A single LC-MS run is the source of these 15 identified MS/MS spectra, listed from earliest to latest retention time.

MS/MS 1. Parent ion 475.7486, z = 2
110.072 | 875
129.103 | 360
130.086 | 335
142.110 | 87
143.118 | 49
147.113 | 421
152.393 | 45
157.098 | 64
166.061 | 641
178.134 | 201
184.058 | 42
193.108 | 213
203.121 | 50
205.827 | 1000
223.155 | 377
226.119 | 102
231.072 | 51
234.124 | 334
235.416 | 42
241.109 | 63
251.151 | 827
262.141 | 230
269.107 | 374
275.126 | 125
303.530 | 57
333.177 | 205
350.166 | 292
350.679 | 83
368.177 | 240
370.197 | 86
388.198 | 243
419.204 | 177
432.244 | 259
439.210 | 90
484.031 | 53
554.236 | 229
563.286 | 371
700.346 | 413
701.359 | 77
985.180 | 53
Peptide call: LHHMVADK
Estimated probability: 0.99
Mods: none
Precursor error: +2.4 ppm
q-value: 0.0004
Protein match: DNA-directed RNA polymerase subunit beta (PF1564, Q8U0M3)
Order taken from the database: none
What each peak is: imm(H) = 110.072 | b2 = 251.151 | y1 = 147.113 | y6 = 700.346 | a2 = 223.155 | int(HM) = 269.107 | y5 = 563.286 | y1-18 = 129.103 | y1-17 = 130.086 | y4 = 432.244 | int(HMV) = 368.177 | y2 = 262.141 | y3 = 333.177 | y7^2+ = 419.204 | int(HH) = 275.126 | int(HMVA) = 439.210 | b3-18 = 370.197 | y6^2+ = 350.679

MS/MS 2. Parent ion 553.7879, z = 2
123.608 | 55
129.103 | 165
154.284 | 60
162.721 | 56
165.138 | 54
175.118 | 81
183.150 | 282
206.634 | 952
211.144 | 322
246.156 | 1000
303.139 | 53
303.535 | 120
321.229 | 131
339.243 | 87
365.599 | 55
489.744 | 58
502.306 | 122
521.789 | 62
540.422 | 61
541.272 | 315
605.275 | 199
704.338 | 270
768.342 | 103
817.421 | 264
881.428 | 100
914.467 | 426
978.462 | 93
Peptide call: KPLYPM(ox)DAR
Estimated probability: 0.99
Mods: oxidation on M6
Precursor error: +2.0 ppm
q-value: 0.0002
Protein match: DNA-directed RNA polymerase subunit beta (PF1564, Q8U0M3)
Order taken from the database: P5-D7
What each peak is: y2 = 246.156 | b8-18 = 914.467 | y6-64 = 704.338 | y7-64 = 817.421 | y5 = 605.275 | b3-18 = 321.229 | b4 = 502.306 | y6 = 768.342 | y7 = 881.428 | y8 = 978.462 | b3 = 339.243 | y1 = 175.118 | parent-64^2+ = 521.789 | y8^2+ = 489.744 | y5^2+ = 303.139

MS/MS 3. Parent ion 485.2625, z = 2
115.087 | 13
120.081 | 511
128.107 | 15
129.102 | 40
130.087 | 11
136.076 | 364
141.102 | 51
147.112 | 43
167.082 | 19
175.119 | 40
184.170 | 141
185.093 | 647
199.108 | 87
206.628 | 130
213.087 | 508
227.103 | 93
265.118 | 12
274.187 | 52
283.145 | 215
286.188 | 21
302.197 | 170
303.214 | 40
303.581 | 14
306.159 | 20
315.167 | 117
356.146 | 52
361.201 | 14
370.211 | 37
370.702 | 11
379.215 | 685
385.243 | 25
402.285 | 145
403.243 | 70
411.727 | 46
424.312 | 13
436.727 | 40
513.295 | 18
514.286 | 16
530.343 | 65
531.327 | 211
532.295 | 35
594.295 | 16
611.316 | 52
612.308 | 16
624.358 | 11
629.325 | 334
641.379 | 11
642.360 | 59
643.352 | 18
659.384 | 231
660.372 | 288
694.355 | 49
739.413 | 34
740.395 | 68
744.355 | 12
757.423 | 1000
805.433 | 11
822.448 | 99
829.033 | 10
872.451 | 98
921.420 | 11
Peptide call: FYENIRK
Estimated probability: 0.98
Mods: none
Precursor error: +2.6 ppm
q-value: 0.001
Protein match: PUA domain-containing protein (PF0071, Q8U4L1)
Order taken from the database: N4-I5
What each peak is: imm(F) = 120.081 | imm(Y) = 136.076 | y5 = 659.384 | a2 = 283.145 | y6 = 822.448 | y4 = 530.343 | y5-17 = 642.360 | y6^2+ = 411.727 | y1 = 147.112 | y1-18 = 129.102 | y2 = 303.214 | y2-17 = 286.188 | y1-17 = 130.087 | y5-18 = 641.379

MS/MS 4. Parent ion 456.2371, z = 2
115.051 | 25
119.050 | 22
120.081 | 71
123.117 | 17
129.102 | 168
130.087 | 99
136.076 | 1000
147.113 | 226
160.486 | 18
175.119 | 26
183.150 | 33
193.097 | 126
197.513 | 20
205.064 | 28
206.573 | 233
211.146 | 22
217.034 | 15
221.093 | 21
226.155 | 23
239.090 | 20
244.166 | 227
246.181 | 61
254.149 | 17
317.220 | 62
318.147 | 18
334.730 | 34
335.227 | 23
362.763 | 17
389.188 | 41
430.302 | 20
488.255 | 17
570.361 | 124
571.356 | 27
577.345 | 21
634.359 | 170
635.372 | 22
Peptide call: GGYGM(ox)IAVK
Estimated probability: 0.99
Mods: oxidation on M5
Precursor error: +1.5 ppm
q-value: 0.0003
Protein match: Fibrillarin-like rRNA/tRNA 2'-O-methyltransferase (flpA, Q8U4M2)
Order taken from the database: none
What each peak is: imm(Y) = 136.076 | y1 = 147.113 | y6 = 634.359 | y1-18 = 129.102 | int(GY-28) = 193.097 | y6-64 = 570.361 | y1-17 = 130.087 | y3 = 317.220 | y2 = 246.181 | int(GM(ox)IA) = 389.188 | int(GM(ox)) = 205.064 | b2 = 115.051 | int(GY) = 221.093 | y5 = 577.345 | y4 = 430.302 | int(GM(ox)I) = 318.147

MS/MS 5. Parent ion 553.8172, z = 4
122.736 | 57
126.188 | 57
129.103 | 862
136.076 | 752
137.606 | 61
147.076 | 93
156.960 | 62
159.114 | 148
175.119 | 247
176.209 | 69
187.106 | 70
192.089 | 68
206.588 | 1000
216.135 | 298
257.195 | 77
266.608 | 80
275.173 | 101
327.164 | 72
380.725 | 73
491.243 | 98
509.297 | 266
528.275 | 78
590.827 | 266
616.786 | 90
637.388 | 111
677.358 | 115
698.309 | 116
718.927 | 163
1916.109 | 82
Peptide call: KKPPVQRPQITYVSVESKQ
Estimated probability: 0.90
Mods: none
Precursor error: +1.0 ppm
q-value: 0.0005
Protein match: Large ribosomal subunit protein uL3 (rpl3, Q8TZZ8)
Order taken from the database: P3-T11, S14-V15, E16-S17
What each peak is: b2^2+ = 129.103 | imm(Y) = 136.076 | int(SK) = 216.135 | b12^2+ = 718.927 | int(VS-28) = 159.114 | y6 = 677.358 | b11^2+ = 637.388 | y2 = 275.173 | y4 = 491.243 | y1 = 147.076 | b2 = 257.195 | int(VS) = 187.106

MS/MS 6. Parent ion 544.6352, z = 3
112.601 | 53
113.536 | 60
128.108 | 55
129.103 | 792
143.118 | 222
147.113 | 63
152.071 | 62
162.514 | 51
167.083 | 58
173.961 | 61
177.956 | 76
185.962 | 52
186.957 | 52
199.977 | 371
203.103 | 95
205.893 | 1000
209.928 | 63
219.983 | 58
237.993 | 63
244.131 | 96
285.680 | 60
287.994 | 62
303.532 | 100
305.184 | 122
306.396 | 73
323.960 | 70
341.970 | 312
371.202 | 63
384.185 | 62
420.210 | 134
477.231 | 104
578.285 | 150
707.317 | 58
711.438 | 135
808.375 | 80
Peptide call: GVVDKVIITETGDGTK
Estimated probability: 0.99
Mods: none
Precursor error: +3.7 ppm
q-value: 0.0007
Protein match: DNA-directed RNA polymerase subunit beta (PF1564, Q8U0M3)
Order taken from the database: G1-I7, G14-T15
What each peak is: a2 = 129.103 | y6 = 578.285 | b7 = 711.438 | y4 = 420.210 | y3 = 305.184 | y5 = 477.231 | y8 = 808.375 | y1 = 147.113 | y7 = 707.317

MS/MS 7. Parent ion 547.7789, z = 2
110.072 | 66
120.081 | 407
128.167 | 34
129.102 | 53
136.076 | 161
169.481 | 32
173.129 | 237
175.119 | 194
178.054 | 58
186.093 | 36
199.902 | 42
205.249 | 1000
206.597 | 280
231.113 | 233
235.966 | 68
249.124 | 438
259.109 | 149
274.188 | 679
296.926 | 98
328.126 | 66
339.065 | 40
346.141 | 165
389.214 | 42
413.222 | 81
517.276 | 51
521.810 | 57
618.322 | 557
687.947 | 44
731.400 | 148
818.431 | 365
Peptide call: EFSITQDVR
Estimated probability: 0.99
Mods: none
Precursor error: +2.6 ppm
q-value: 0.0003
Protein match: TIGR01210 family radical SAM protein (PFDSM3638_10245, A0A5C0XUQ4)
Order taken from the database: E1-F2
What each peak is: y2 = 274.188 | y5 = 618.322 | a2 = 249.124 | imm(F) = 120.081 | y7 = 818.431 | y1 = 175.119 | b3-18 = 346.141 | b2-18 = 259.109 | y6 = 731.400 | y4 = 517.276 | y3 = 389.214

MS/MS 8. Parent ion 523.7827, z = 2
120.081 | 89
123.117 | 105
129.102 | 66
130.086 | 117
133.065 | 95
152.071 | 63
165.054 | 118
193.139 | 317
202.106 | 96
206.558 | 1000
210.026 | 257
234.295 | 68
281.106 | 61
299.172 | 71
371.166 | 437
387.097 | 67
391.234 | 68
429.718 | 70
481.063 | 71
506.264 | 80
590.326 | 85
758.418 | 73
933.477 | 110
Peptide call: LGQLEDMIK
Estimated probability: 0.90
Mods: none
Precursor error: +2.9 ppm
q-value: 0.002
Protein match: Large ribosomal subunit protein uL3 (rpl3, Q8TZZ8)
Order taken from the database: G2-Q3, L4-E5, M7-K9
What each peak is: y1-17 = 130.086 | y8 = 933.477 | y4 = 506.264 | b3 = 299.172 | y7-18^2+ = 429.718 | y3 = 391.234 | y1-18 = 129.102

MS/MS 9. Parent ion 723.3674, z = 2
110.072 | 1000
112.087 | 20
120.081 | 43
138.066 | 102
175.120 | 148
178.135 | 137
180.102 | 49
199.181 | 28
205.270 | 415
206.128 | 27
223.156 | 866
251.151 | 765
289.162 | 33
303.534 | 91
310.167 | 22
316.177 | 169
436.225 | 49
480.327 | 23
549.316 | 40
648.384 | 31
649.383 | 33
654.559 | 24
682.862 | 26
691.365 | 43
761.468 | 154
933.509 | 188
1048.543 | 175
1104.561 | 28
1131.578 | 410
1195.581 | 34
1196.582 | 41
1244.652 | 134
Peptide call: HLM(ox)DGDIVLFNR
Estimated probability: 0.99
Mods: oxidation on M3
Precursor error: +4.8 ppm
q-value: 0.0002
Order taken from the database: H1-L2, G5-D6, L9-F10
What each peak is: imm(H) = 110.072 | a2 = 223.156 | b2 = 251.151 | y10-64 = 1131.578 | y8 = 933.509 | y9 = 1048.543 | y6 = 761.468 | y1 = 175.120 | imm(F) = 120.081 | parent-64^2+ = 691.365 | y10 isotope = 1196.582 | y4 = 549.316 | y10 = 1195.581 | y2 = 289.162 | y5 = 648.384 | imm(R-17) = 112.087

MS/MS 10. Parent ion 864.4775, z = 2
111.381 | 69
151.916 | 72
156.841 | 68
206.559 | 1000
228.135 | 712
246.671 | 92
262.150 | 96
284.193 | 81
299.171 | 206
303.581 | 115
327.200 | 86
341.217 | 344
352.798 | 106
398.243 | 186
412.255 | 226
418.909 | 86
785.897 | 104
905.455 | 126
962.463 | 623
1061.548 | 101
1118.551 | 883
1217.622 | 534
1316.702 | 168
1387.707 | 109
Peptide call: INIAVVGVGGSGNNTISR
Estimated probability: 0.99
Mods: none
Precursor error: +4.5 ppm
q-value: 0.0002
Protein match: Cell division protein FtsZ 2 (ftsZ2, Q8U3E3)
Order taken from the database: I1-N2, G7-V8, G9-I16, S17-R18
What each peak is: y12 = 1118.551 | b2 = 228.135 | y10 = 962.463 | y13 = 1217.622 | b3 = 341.217 | b4 = 412.255 | int(NIA) = 299.171 | y14 = 1316.702 | y2 = 262.150 | int(AVVG) = 327.200

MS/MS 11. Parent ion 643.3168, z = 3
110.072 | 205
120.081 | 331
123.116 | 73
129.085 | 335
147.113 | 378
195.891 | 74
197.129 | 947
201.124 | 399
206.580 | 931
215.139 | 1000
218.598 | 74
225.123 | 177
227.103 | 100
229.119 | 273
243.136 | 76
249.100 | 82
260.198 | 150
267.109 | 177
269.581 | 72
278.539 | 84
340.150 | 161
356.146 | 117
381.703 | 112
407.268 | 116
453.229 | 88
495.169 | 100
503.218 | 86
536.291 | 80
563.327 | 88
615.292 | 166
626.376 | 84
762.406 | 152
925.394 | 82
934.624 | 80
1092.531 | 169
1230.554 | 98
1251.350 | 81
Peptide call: EIDLVEHSENPEEFIK
Estimated probability: 0.90
Mods: none
Precursor error: +3.9 ppm
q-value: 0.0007
Protein match: Probable transcription termination protein NusA (nusA, Q8U0M7)
Order taken from the database: E1-I2, D3-E6, S8-N10, P11-E13
What each peak is: a2 = 215.139 | int(ID-28) = 201.124 | y1 = 147.113 | imm(F) = 120.081 | int(ID) = 229.119 | imm(H) = 110.072 | int(EH) = 267.109 | b2-18 = 225.123 | y9 = 1092.531 | y10^2+ = 615.292 | b3-18 = 340.150 | y6 = 762.406 | y2 = 260.198 | int(PEE) = 356.146 | y3 = 407.268 | y6^2+ = 381.703 | int(PE) = 227.103 | b4-18 = 453.229 | int(PEEF) = 503.218 | int(EH-18) = 249.100 | b2 = 243.136

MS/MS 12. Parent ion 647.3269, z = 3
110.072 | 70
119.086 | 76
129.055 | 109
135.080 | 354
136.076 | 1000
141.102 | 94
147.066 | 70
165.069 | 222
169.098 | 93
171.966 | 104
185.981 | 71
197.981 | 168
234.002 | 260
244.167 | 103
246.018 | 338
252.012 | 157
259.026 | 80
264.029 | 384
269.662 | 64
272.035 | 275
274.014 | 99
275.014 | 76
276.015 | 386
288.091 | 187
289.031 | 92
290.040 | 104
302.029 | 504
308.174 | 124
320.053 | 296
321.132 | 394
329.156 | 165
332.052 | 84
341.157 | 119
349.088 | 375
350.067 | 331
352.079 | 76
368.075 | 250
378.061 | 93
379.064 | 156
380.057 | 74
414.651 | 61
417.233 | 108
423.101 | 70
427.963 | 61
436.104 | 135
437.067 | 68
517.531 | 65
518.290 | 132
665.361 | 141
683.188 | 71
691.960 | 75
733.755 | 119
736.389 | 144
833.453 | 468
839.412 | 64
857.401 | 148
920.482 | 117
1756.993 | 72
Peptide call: VAHLGDTYYSPAFTELR
Estimated probability: 0.90
Mods: none
Precursor error: +5.8 ppm
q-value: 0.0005
Protein match: UPF0173 protein PF0020 (PF0020, P81414)
Order taken from the database: V1-H3, L4-Y8, T14-R17
What each peak is: imm(Y) = 136.076 | y7 = 833.453 | b8 = 857.401 | y6 = 736.389 | y5 = 665.361 | y4 = 518.290 | b3 = 308.174 | y8 = 920.482 | y7^2+ = 417.233 | imm(H) = 110.072 | b8-18 = 839.412

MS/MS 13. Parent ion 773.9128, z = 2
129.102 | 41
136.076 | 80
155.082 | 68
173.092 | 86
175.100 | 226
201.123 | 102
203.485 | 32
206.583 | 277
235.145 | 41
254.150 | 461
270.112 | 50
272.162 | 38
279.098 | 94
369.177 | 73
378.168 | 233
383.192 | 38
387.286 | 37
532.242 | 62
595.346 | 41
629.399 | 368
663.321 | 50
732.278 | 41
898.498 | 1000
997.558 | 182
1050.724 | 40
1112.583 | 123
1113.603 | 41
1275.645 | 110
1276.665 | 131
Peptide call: ATVYDVPGDLLVER
Estimated probability: 0.90
Mods: none
Precursor error: +4.6 ppm
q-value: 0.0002
Protein match: Small ribosomal subunit protein eS19 (rps19e, A0A5C0XPG1)
Order taken from the database: A1-T2, P7-D9, L10-R14
What each peak is: y8 = 898.498 | b3-18 = 254.150 | y5 = 629.399 | int(VYD) = 378.168 | y9 = 997.558 | y10 = 1112.583 | y11 = 1275.645 | int(TV) = 201.123 | int(YD) = 279.098 | b2 = 173.092 | imm(Y) = 136.076 | int(DVPG) = 369.177 | b2-18 = 155.082 | b5-18 = 532.242 | int(PGDLLV) = 595.346 | b3 = 272.162 | int(PGDL) = 383.192

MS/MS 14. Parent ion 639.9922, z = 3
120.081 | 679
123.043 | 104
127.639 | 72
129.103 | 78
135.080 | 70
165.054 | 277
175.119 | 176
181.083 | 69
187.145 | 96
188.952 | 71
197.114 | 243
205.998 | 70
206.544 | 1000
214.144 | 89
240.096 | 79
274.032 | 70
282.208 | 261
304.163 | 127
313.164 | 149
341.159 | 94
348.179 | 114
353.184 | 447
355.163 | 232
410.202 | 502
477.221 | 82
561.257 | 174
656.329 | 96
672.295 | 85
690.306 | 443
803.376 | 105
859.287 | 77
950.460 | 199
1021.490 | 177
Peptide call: ITSPEQLQAFLEQEER
Estimated probability: 0.99
Mods: none
Precursor error: +3.5 ppm
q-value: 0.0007
Protein match: Thermosome subunit (PFDSM3638_09940, A0A5C0XS07)
Order taken from the database: I1-Q6, L7-Q8, Q13-E14
What each peak is: imm(F) = 120.081 | y5 = 690.306 | int(PEQ) = 355.163 | y7 = 950.460 | y8 = 1021.490 | y1 = 175.119 | y4 = 561.257 | y2 = 304.163 | y6 = 803.376 | a2 = 187.145 | b6 = 656.329 | y5-18 = 672.295

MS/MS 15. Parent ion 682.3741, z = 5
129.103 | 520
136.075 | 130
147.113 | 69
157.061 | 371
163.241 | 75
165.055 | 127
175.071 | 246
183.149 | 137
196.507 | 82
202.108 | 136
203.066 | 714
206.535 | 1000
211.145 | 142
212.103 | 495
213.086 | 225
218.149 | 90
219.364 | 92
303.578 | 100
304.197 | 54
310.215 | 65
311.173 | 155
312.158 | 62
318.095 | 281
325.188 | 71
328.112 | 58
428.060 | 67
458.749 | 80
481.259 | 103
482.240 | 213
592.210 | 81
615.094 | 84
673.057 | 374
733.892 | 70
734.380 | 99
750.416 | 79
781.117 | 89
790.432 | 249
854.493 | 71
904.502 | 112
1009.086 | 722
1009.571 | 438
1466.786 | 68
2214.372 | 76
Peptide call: SDDPDVKPVNPNIPIVKLAEGQRLVFNAYAK
Estimated probability: 0.90
Mods: none
Precursor error: +2.7 ppm
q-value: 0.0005
Protein match: DNA-directed RNA polymerase subunit Rpo3 (rpo3, Q8U0E4)
Order taken from the database: S1-D2, P4-N10, P11-I13, P14-V16, A19-Y29
What each peak is: y18^2+ = 1009.086 | b2 = 203.066 | y1-18 = 129.103 | y18^3+ = 673.057 | b3 = 318.095 | y14^2+ = 790.432 | a2 = 175.071 | int(PVN) = 311.173 | imm(Y) = 136.075 | y2 = 218.149 | y21^3+ = 781.117 | int(PNI) = 325.188 | y15^2+ = 854.493 | y13^2+ = 733.892 | y1 = 147.113 | y13 = 1466.786 | int(PIV) = 310.215 | int(PDV) = 312.158 | int(DDP) = 328.112

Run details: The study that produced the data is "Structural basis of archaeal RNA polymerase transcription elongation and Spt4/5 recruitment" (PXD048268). The analysed material came from Pyrococcus furiosus. Structure-function study of archaeal RNA polymerase and Spt4/5 in Pyrococcus furiosus. Affinity purification-mass spectrometry compared His-tagged RNA polymerase (rpoD-tagged strain) pulldowns with a His-tag-only control strain to identify interacting proteins, four replicates each. Recorded for this sample: material: His-tag affinity eluate from cell lysate; genotype: His-tagged rpoD (RNA polymerase subunit D); treatment: pulldown bait: His-tagged RNA polymerase; time: 12 hours growth; medium: half-strength SME with yeast extract, peptone, pyruvate; setting: 95 °C, anaerobic. Digestion protease: trypsin. Acquired on Q Exactive HF.